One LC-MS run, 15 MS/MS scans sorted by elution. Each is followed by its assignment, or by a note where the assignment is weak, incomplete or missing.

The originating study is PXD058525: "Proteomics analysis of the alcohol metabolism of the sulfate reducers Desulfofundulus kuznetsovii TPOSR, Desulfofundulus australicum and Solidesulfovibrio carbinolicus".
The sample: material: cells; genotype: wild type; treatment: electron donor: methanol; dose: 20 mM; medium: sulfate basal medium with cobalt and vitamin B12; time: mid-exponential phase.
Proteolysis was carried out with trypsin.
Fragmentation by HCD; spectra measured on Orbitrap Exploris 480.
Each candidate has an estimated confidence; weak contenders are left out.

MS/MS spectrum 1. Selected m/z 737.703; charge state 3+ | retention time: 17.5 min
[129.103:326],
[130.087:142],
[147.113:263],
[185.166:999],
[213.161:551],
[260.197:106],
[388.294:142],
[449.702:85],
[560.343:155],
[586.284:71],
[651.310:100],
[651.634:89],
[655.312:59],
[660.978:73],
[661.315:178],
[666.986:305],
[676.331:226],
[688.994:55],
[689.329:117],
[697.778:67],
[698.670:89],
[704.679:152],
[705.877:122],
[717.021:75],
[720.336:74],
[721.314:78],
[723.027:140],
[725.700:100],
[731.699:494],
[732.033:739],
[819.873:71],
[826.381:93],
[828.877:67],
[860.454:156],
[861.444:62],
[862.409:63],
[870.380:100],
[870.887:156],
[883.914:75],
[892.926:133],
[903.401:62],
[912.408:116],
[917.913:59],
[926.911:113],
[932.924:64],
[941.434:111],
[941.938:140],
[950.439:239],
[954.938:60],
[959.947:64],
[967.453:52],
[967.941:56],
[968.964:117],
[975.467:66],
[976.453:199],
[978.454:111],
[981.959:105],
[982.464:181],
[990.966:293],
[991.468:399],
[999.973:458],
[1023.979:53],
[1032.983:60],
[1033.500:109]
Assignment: VIVDKENSTIVDGAGDGDKIK with a calcium ion in place of two protons (+37.947 Da) (unlocalised)
Est. probability: 90%
Fragment matches:
147.113,y1 +K
260.197,y2 +I
388.294,y3 +K
560.343,y5 +GD
860.454,y9
828.877,y16++
892.926,y17++ +K
950.439,y18++ +D
999.973,y19++ +V
666.986,y19+++
704.679,y20+++ +I
213.161,b2 +VI
676.331,b12++
826.381,b16++
912.408,b18++ +GD
976.453,b19++ +K
129.103,y1-H2O
130.087,y1-NH3
819.873,y16-H2O++
883.914,y17-H2O++
941.434,y18-H2O++
990.966,y19-H2O++
991.468,y19-NH3++
903.401,b18-H2O++
967.453,b19-H2O++
967.941,b19-NH3++
185.166,a2
731.699,precursor-H2O+++
732.033,precursor-NH3+++
941.938,y18-H2O++ iso1

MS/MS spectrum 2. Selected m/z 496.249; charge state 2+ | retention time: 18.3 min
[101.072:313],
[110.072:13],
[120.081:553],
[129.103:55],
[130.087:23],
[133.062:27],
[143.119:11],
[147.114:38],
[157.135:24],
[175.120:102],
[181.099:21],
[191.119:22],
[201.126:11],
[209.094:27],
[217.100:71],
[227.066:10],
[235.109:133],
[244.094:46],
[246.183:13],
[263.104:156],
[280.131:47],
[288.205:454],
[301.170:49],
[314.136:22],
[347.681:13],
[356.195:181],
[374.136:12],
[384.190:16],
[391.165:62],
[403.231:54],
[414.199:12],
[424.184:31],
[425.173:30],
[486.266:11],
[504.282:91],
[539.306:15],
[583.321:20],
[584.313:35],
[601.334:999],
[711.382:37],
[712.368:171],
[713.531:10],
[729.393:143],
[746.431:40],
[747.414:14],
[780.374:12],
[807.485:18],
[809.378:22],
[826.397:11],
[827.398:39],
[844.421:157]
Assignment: FN[+0.9840]QPTDLR
Est. probability: 99%
Theoretical neutral mass: 990.4771 Da; Order not fixed by the main ion series: none
Fragment matches:
175.120,y1 +R
288.205,y2 +L
403.231,y3 +D
504.282,y4 +T
601.334,y5 +P
301.170,y5++
729.393,y6 +Q
844.421,y7 +N[+0.9840]
263.104,b2 +FN[+0.9840]
391.165,b3 +Q
486.266,y4-H2O
583.321,y5-H2O
711.382,y6-H2O
712.368,y6-NH3
356.195,y6-H2O++
827.398,y7-NH3
414.199,y7-NH3++
374.136,b3-NH3
235.109,a2
244.094,internal N[+0.9840]Q
314.136,internal PTD
101.072,immonium Q
120.081,immonium F

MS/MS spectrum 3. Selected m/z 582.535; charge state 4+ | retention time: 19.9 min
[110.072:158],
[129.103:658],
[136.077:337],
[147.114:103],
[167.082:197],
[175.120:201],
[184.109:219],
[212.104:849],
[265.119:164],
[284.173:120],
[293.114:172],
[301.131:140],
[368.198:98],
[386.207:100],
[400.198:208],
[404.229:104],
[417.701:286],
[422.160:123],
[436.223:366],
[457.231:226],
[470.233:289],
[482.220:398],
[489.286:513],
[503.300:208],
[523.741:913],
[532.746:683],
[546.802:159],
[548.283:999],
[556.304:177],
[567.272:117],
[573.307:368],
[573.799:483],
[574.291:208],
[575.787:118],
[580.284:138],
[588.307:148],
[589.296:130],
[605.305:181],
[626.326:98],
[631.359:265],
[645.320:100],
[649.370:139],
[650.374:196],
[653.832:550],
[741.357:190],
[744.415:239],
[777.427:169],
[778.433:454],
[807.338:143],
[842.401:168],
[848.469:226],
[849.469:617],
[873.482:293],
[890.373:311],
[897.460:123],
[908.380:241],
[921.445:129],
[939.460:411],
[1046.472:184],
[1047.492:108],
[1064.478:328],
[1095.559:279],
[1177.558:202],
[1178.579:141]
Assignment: YHVYDETIPNPTDENVHKGV
Est. probability: 90%
Theoretical neutral mass: 2326.0866 Da; Order not fixed by the main ion series: Y1-H2, Y4-E6, P11-T12, D13-V20
Fragment matches:
897.460,y8
1095.559,y10 +PT
548.283,y10++
605.305,y11++ +N
653.832,y12++ +P
436.223,y12+++
301.131,b2 +YH
400.198,b3 +V
807.338,b6 +YDE
908.380,b7 +T
645.320,y12-NH3++
890.373,b7-H2O
110.072,immonium H
136.077,immonium Y

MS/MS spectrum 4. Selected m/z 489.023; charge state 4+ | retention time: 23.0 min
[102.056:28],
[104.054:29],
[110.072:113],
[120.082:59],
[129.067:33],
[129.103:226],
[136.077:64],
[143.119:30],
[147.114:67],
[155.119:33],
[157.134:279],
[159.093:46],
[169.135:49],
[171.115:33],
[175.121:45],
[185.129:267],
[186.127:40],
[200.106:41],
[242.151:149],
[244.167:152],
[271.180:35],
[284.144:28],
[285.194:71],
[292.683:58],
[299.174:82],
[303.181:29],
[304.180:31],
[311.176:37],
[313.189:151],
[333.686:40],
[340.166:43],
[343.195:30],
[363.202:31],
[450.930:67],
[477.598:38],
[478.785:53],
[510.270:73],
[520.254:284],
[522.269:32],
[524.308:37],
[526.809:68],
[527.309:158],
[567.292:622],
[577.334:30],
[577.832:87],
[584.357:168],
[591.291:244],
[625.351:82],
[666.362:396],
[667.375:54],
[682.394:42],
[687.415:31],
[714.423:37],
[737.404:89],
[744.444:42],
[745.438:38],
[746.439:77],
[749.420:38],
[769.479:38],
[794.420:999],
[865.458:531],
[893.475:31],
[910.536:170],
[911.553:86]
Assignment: RFTN[+0.9840]ALTTHPVTGQALPK
Est. probability: 98%
Theoretical neutral mass: 1952.0480 Da; Order not fixed by the main ion series: R1-F2, T3-N4, P10-V11, T12-L16
Fragment matches:
147.114,y1 +K
244.167,y2 +P
714.423,y7
910.536,y9 +PV
524.308,y10++ +H
625.351,y12++ +TT
304.180,b2 +RF
520.254,b4 +TN[+0.9840]
591.291,b5 +A
522.269,b9++
129.103,y1-H2O
110.072,immonium H
120.082,immonium F

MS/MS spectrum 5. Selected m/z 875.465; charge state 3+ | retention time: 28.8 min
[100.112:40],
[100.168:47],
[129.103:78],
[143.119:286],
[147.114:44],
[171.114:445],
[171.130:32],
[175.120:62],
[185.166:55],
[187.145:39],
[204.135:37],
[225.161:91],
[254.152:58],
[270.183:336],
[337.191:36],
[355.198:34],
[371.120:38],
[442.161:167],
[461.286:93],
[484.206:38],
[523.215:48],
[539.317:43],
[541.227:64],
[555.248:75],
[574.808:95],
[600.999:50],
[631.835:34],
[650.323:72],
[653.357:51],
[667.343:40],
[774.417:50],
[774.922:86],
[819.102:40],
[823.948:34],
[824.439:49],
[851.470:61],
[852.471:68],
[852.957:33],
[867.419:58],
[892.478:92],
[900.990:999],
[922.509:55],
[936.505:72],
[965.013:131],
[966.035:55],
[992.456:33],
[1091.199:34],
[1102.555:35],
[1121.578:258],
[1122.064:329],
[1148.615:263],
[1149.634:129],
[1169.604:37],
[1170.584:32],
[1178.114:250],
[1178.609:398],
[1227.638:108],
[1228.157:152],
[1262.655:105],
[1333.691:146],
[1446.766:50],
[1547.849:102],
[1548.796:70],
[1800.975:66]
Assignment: AVVIDDT[-18.0106]GAPGVTIANPEAFKDASKR
Est. probability: 35%
Alternative assignments: AVVID[-18.0106]DTGAPGVTIANPEAFKDASKR [25%]; AVVIDD[-18.0106]TGAPGVTIANPEAFKDASKR [25%]
The peaks do not settle the modification site.
Fragment matches (top candidate):
175.120,y1 +R
461.286,y4 +ASK
851.470,y7 +FKD
922.509,y8 +A
1148.615,y10 +PE
574.808,y10++
1262.655,y11 +N
631.835,y11++
1333.691,y12 +A
667.343,y12++
1446.766,y13 +I
774.417,y14++ +T
823.948,y15++ +V
852.471,y16++ +G
1800.975,y17 +P
900.990,y17++
936.505,y18++ +A
965.013,y19++ +G
1121.578,y22++ +DDT[-18.0106]
1178.114,y23++ +I
1227.638,y24++ +V
171.114,b2 +AV
270.183,b3 +V
1178.609,b13
892.478,y17-NH3++
1169.604,y23-NH3++
143.119,a2
254.152,internal PGV
355.198,internal PGVT
371.120,internal DDT[-18.0106]G
774.922,y14++ iso1

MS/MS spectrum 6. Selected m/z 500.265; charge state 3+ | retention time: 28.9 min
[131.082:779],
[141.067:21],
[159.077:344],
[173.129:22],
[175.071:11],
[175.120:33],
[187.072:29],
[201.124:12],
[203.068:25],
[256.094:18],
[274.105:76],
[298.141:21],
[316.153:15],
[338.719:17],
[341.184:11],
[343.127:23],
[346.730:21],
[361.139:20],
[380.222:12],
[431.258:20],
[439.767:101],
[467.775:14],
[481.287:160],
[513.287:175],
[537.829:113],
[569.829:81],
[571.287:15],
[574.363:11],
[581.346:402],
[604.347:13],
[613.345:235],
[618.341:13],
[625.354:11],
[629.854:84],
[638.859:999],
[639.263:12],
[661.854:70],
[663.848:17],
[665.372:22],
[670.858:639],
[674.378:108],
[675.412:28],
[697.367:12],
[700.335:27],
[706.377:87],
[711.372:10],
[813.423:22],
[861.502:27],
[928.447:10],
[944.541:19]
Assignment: SADSIM[+15.9949]WTVK[+42.0470]FR
Est. probability: 85%
Alternative assignments: anything else [15%]
Theoretical neutral mass: 1497.7650 Da; Order not fixed by the main ion series: T8-F11
Fragment matches:
175.120,y1 +R
346.730,y5++
439.767,y6++ +W
513.287,y7++ +M[+15.9949]
569.829,y8++ +I
613.345,y9++ +S
670.858,y10++ +D
706.377,y11++ +A
159.077,b2 +SA
274.105,b3 +D
361.139,b4 +S
861.502,y6-NH3
431.258,y6-NH3++
481.287,y7-CH4SO++
537.829,y8-CH4SO++
581.346,y9-CH4SO++
638.859,y10-CH4SO++
661.854,y10-H2O++
674.378,y11-CH4SO++
697.367,y11-H2O++
141.067,b2-H2O
256.094,b3-H2O
343.127,b4-H2O
131.082,a2
173.129,internal SI-CO
175.071,internal DS-CO
187.072,internal AD
201.124,internal SI
203.068,internal DS
298.141,internal DSI-H2O
316.153,internal DSI

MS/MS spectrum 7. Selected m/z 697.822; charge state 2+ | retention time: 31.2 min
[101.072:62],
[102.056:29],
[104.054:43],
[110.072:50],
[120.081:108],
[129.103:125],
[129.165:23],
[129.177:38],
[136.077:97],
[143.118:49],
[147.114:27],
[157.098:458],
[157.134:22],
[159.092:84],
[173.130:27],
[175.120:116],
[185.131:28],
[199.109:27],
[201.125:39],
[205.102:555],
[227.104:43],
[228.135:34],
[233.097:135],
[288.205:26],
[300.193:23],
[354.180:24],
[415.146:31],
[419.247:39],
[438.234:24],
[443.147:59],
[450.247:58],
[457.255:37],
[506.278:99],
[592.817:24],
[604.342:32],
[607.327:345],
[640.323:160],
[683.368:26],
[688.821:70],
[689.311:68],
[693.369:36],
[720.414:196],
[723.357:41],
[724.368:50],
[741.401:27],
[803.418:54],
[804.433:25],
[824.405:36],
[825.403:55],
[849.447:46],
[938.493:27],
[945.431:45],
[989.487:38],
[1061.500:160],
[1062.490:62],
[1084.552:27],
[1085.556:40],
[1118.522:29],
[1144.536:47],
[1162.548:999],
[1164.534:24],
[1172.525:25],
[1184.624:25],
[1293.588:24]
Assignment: TMTD[-18.0106]DEITSMLR
Est. probability: 45%
Alternative assignments: TMTDD[-18.0106]EITSMLR [45%]; anything else [10%]
The peaks do not settle the modification site.
Fragment matches (top candidate):
175.120,y1 +R
288.205,y2 +L
419.247,y3 +M
506.278,y4 +S
607.327,y5 +T
720.414,y6 +I
849.447,y7 +E
1061.500,y9 +D[-18.0106]D
1162.548,y10 +T
1293.588,y11 +M
233.097,b2 +TM
1144.536,y10-H2O
205.102,a2
688.821,precursor-H2O++
689.311,precursor-NH3++
443.147,internal TD[-18.0106]DE
102.056,immonium E
104.054,immonium M

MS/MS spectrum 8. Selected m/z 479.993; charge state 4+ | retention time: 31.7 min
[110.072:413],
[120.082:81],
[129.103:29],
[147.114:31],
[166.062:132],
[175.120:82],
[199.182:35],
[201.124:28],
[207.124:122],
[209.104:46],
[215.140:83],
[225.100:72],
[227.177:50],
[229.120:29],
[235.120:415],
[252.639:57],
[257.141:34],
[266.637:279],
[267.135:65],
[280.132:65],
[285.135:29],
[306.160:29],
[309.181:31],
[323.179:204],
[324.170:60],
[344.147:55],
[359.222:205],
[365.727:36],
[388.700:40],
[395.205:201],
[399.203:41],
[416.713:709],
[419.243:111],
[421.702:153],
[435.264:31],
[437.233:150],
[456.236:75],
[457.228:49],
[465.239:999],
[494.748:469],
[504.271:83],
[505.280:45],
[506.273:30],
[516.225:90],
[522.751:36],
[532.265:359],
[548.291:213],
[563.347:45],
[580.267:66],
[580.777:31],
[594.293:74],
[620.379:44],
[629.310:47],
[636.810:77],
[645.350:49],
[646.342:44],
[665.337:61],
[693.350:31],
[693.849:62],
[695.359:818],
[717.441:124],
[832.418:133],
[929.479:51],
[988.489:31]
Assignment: none found

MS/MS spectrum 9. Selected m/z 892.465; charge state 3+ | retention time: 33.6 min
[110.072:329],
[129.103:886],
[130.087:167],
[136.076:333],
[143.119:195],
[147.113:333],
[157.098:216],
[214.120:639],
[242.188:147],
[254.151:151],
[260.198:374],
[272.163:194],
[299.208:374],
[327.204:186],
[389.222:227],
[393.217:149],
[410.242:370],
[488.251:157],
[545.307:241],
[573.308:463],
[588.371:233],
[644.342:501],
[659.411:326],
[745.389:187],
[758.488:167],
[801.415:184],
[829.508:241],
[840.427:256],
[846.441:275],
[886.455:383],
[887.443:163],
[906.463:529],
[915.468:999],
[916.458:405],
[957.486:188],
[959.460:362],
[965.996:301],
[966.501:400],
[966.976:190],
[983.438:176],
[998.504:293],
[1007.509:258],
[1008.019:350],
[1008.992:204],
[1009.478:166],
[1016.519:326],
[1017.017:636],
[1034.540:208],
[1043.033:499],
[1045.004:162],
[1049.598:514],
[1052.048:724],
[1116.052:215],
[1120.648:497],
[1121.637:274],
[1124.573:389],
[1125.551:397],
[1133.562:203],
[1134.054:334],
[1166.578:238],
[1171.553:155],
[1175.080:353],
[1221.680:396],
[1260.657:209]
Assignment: GVGLTYAT[-18.0106]TPMGADHTAGYAVATNILK
Est. probability: 60%
Alternative assignments: GVGLT[-18.0106]YATTPMGADHTAGYAVATNILK [15%]; GVGLTYATT[-18.0106]PMGADHTAGYAVATNILK [5%]; anything else [20%]
The peaks do not settle the modification site.
Fragment matches (top candidate):
147.113,y1 +K
260.198,y2 +L
588.371,y5 +TNI
659.411,y6 +A
758.488,y7 +V
829.508,y8 +A
1049.598,y10 +GY
1120.648,y11 +A
1221.680,y12 +T
801.415,y16++
915.468,y18++ +PM
965.996,y19++ +T
1007.509,y20++ +T[-18.0106]
1043.033,y21++ +A
1124.573,y22++ +Y
1175.080,y23++ +T
840.427,y25+++ +GL
157.098,b2 +GV
214.120,b3 +G
327.204,b4 +L
745.389,b8
846.441,b9 +T
959.460,b20++
1008.992,b21++ +V
130.087,y1-NH3
242.188,y2-H2O
906.463,y18-H2O++
957.486,y19-NH3++
998.504,y20-H2O++
1116.052,y22-NH3++
1166.578,y23-NH3++
410.242,b5-H2O
573.308,b6-H2O
644.342,b7-H2O
129.103,a2
299.208,a4
886.455,precursor-H2O+++
254.151,internal GLT-H2O
272.163,internal GLT
110.072,immonium H
136.076,immonium Y
966.501,y19++ iso1
1008.019,y20++ iso1

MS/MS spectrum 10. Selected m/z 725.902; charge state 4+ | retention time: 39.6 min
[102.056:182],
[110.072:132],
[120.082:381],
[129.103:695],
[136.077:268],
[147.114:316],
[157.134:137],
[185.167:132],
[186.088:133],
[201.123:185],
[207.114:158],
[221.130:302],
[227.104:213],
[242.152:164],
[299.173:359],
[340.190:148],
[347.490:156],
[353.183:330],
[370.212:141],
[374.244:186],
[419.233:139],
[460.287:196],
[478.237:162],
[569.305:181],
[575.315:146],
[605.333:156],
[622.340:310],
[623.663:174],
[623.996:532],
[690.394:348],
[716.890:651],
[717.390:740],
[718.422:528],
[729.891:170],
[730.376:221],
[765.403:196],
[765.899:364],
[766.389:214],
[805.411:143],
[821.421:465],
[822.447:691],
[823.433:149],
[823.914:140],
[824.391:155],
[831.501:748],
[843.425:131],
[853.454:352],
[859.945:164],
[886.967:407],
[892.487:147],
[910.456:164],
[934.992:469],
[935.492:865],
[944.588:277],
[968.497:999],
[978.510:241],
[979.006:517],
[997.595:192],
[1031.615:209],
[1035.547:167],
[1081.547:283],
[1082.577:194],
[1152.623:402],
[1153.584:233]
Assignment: KYEALLLLSPELATDN[+0.9840]RQEIVENLK
Est. probability: 70%
Alternative assignments: KYEALLLLSPELATDNRQ[+0.9840]EIVENLK [15%]; KYEALLLLSPELATDNRQEIVEN[+0.9840]LK [5%]
The peaks do not settle the modification site.
Fragment matches (top candidate):
147.114,y1 +K
374.244,y3 +NL
622.340,y10++
730.376,y12++ +TD
765.899,y13++ +A
822.447,y14++ +L
935.492,y16++ +PE
623.996,y16+++
979.006,y17++ +S
1035.547,y18++ +L
605.333,b5
718.422,b6 +L
831.501,b7 +L
944.588,b8 +L
1031.615,b9 +S
886.967,b16++
129.103,y1-H2O
340.190,internal PEL
102.056,immonium E
136.077,immonium Y

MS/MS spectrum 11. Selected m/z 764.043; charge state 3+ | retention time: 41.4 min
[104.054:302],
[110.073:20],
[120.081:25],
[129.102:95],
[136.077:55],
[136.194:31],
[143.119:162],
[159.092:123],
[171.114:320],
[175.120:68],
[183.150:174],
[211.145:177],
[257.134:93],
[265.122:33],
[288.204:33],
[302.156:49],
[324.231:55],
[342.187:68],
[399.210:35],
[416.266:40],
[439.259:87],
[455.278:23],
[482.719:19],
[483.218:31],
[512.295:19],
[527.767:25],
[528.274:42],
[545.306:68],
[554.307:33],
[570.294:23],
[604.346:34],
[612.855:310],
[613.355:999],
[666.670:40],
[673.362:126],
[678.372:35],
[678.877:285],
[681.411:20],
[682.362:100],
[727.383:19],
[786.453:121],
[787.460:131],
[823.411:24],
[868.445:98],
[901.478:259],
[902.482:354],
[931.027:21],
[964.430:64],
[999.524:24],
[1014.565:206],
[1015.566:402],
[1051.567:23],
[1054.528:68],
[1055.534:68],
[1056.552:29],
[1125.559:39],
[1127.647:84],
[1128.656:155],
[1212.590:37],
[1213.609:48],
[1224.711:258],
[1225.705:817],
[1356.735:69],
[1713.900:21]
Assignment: YEKEDLADISAWWQEHLR as its M+1 isotope
Est. probability: 90%
Theoretical neutral mass: 2288.0862 Da; Order not fixed by the main ion series: Y1-D8, E15-H16
Fragment matches:
175.120,y1 +R
288.204,y2 +L
554.307,y4 +EH
682.362,y5 +Q
868.445,y6 +W
1054.528,y7 +W
527.767,y7++
1125.559,y8 +A
1212.590,y9 +S
964.430,b8
482.719,b8++
265.122,a2
110.073,immonium H
136.077,immonium Y
159.092,immonium W
483.218,b8++ iso1
1055.534,y7 iso1

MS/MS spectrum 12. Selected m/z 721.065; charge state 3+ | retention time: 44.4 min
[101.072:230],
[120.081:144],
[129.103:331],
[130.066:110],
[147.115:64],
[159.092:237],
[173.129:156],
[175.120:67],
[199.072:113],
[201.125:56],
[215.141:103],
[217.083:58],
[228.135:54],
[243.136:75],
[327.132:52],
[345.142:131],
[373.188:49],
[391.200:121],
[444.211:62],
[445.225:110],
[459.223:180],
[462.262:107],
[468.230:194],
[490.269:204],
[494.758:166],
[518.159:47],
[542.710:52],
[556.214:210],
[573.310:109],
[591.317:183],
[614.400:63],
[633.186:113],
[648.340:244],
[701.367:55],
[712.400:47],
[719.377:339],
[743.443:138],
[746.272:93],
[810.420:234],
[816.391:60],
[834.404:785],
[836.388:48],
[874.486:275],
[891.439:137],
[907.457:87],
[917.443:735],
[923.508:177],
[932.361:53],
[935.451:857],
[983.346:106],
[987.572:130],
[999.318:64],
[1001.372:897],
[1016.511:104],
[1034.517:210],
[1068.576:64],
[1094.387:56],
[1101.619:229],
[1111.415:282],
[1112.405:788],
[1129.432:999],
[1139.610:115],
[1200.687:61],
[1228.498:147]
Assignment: RPEIDAQLVAENIALQ[-17.0265]LER
Est. probability: 25%
Alternative assignments: RPEIDAQLVAEN[-17.0265]IALQLER [10%]; anything else [65%]
The peaks do not settle the modification site.
Fragment matches (top candidate):
175.120,y1 +R
712.400,y6
1068.576,y9 +ENI
1139.610,y10 +A
810.420,b7
923.508,b8 +L
462.262,b8++
101.072,immonium Q

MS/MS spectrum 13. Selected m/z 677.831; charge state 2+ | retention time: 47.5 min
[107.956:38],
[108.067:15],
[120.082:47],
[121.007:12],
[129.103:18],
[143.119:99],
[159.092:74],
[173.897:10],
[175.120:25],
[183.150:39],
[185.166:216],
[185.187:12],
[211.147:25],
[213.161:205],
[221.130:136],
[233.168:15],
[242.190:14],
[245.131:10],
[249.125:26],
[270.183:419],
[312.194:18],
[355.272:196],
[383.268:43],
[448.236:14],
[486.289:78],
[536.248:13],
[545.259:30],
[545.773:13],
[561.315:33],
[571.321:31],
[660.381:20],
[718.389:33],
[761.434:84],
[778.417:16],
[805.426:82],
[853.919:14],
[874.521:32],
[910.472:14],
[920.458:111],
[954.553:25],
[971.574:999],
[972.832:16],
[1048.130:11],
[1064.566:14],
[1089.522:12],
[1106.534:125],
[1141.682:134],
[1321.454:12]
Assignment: TFWDSFLD[-18.0106]SVR
Est. probability: 50%
Alternative assignments: TFWDSFLDS[-18.0106]VR [40%]; anything else [10%]
The peaks do not settle the modification site.
Fragment matches (top candidate):
175.120,y1 +R
571.321,y5
718.389,y6 +F
805.426,y7 +S
920.458,y8 +D
1106.534,y9 +W
249.125,b2 +TF
1089.522,y9-NH3
545.259,y9-NH3++
221.130,a2
120.082,immonium F
159.092,immonium W

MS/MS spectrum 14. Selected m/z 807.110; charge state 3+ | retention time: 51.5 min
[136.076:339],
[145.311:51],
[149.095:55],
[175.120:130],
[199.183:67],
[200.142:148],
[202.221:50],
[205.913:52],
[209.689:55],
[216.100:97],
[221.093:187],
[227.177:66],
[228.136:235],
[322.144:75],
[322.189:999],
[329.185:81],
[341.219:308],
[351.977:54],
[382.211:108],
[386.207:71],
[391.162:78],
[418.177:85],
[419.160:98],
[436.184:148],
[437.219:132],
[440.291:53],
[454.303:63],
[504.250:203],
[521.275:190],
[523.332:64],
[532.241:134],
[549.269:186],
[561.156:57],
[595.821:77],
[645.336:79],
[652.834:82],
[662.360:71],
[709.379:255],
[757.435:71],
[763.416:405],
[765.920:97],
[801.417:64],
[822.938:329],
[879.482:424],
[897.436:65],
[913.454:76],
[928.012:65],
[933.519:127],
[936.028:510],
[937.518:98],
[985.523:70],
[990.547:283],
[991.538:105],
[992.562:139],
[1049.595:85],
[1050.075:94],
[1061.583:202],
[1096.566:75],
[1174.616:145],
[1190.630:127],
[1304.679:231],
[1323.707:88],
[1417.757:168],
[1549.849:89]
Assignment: YGTNILINILNEAGGLPTKN[+0.9840]FR
Est. probability: 99%
Theoretical neutral mass: 2418.2907 Da; Order not fixed by the main ion series: Y1-G2, G15-L16, P17-K19
Fragment matches:
175.120,y1 +R
322.189,y2 +F
437.219,y3 +N[+0.9840]
763.416,y6 +PTK
382.211,y6++
933.519,y8 +GL
990.547,y9 +G
1061.583,y10 +A
1190.630,y11 +E
595.821,y11++
1304.679,y12 +N
652.834,y12++
1417.757,y13 +L
709.379,y13++
765.920,y14++ +I
822.938,y15++ +N
879.482,y16++ +I
936.028,y17++ +L
992.562,y18++ +I
1049.595,y19++ +N
221.093,b2 +YG
322.144,b3 +T
436.184,b4 +N
549.269,b5 +I
662.360,b6 +L
418.177,b4-H2O
419.160,b4-NH3
532.241,b5-NH3
645.336,b6-NH3
757.435,b7-H2O
521.275,a5
199.183,internal IL-CO
200.142,internal NI-CO
216.100,internal TN
227.177,internal IL
228.136,internal NI
329.185,internal TNI
341.219,internal NIL
386.207,internal GTNI
440.291,internal LPTK
454.303,internal NILI
136.076,immonium Y

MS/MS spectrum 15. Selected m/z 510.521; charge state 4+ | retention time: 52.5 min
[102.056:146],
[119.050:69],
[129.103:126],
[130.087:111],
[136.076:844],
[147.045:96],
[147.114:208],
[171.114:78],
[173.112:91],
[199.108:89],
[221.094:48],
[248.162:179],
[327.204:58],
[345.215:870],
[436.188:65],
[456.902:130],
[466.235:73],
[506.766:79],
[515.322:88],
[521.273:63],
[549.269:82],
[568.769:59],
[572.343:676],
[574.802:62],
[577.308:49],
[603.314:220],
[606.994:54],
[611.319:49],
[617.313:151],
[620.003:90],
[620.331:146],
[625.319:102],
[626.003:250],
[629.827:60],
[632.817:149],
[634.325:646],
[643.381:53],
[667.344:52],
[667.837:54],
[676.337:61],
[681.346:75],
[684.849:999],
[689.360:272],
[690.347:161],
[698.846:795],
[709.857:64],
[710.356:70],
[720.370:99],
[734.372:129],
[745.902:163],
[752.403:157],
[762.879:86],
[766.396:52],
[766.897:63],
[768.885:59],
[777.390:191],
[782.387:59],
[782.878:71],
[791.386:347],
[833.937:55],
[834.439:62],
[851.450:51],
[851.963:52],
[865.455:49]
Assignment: YGTNILINILNEAGGLPTK with a calcium ion in place of two protons (+37.947 Da); the site is not settled
Est. probability: 90%
Fragment matches:
147.114,y1 +K
248.162,y2 +T
345.215,y3 +P
173.112,y3++
515.322,y5 +GL
572.343,y6 +G
643.381,y7 +A
632.817,y12++
689.360,y13++ +I
745.902,y14++ +L
221.094,b2 +YG
436.188,b4 +TN
549.269,b5 +I
129.103,y1-H2O
130.087,y1-NH3
327.204,y3-H2O
521.273,a5
136.076,immonium Y